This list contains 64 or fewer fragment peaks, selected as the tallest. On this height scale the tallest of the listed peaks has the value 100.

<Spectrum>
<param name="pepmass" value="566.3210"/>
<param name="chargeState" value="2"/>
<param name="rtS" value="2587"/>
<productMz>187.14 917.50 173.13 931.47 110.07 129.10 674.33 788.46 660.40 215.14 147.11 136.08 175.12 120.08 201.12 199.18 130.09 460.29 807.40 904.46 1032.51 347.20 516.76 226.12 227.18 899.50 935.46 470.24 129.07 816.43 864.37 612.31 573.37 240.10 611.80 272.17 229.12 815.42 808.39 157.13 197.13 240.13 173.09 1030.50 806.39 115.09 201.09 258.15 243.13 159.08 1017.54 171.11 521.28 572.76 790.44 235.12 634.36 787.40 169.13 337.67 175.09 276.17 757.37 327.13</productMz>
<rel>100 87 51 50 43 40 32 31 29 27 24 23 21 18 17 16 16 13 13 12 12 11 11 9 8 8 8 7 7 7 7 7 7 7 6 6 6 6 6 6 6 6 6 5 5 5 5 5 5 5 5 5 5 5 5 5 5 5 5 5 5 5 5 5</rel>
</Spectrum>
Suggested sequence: TIEQSLLATR
Assignment confidence: 99%
Lower-ranked matches: none
Mods: none; Elemental formula: C48H86N14O17; Share of listed intensity explained: 37%; Backbone bonds with an ion: 8 of 9; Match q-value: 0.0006; Neutral mass: 1130.627 Da
Ion assignments: a(2) (187.14), y(8) (917.50), y(7) (788.46), y(6) (660.40), b(2) (215.14), y(1) (175.12), y(4) (460.29), y(3) (347.20), y(8)-H2O (899.50), y(5) (573.37), b(2)-H2O (197.13), y(2) (276.17)

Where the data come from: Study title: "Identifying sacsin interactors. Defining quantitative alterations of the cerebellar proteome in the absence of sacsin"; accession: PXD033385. Species in the dataset: Homo sapiens and Mus musculus. The sample: strain: C57BL/6; material: cerebellum; genotype: wild type; extract: whole tissue lysate (8 M urea); method: Orbitrap Exploris 480. Peptides were produced with trypsin as the protease. Fragmented using HCD.